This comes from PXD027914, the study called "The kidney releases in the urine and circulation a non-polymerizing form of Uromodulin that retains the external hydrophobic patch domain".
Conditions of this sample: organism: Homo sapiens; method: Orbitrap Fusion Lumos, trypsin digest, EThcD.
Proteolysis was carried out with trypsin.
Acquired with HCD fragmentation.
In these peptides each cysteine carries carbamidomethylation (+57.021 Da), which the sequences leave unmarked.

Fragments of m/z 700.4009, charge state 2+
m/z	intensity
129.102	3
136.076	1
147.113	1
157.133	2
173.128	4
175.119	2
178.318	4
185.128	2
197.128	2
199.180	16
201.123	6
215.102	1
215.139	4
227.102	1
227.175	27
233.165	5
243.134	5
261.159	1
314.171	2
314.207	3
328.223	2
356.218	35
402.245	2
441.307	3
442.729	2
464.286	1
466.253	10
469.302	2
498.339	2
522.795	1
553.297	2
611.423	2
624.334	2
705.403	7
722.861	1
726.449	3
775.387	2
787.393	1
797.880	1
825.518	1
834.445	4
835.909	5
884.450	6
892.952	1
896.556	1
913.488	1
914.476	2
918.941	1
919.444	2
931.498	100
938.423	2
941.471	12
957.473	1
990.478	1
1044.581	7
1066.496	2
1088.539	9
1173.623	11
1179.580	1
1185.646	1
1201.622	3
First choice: LLEIPEGFVVQR
Posterior probability: 50%
Other candidates: LLELPEGFVVQR - 50%
Precursor neutral mass: 1398.787 Da
Assignments under the best match: 175.119 y1, 402.245 y3, 705.403 y6, 834.445 y7, 931.498 y8, 466.253 y8++, 1044.581 y9, 522.795 y9++, 1173.623 y10, 227.175 b2, 356.218 b3, 469.302 b4, 913.488 y8-H2O, 914.476 y8-NH3, 199.180 a2, 328.223 a3, 441.307 a4, 215.139 internal-LE-CO, 227.102 internal-PE, 243.134 internal-LE
Probable second peptide in the scan: SLLFGPYAGFTTK (2+, m/z 701.38): 147.113 y1, 201.123 b2, 314.207 b3, 553.297 y5, 624.334 y6, 787.393 y7, 884.450 y8, 941.471 y9, 1088.539 y10, 1201.622 y11